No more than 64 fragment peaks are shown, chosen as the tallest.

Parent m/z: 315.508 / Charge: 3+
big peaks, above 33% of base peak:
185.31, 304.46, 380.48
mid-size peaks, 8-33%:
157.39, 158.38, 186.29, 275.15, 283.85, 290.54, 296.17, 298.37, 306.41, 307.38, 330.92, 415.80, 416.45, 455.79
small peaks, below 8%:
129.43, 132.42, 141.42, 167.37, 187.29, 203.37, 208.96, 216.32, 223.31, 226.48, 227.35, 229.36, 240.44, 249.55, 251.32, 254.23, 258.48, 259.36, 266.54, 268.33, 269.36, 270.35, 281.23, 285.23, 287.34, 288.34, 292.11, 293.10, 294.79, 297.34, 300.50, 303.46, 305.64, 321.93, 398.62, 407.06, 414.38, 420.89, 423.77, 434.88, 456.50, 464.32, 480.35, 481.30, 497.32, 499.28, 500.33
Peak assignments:
mz,ion
285.23,b3
330.92,y5^2
380.48,y6^2
415.80,y7^2
416.45,y3
First choice: NAVEDRKL
ID confidence: confident, 99%
PTMs: none
Elemental formula: C39H69N13O14
Matched intensity: 24%
Observed mass: 943.502 Da
Stretches of unproven order: E4-D5, R6-L8

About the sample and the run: The sample under study is from Homo sapiens. The peptides result from digestion with chymotrypsin. Fragment spectra were generated by CID and measured on Orbitrap Fusion Lumos. MS2 resolution: low (0.5 m/z tolerance).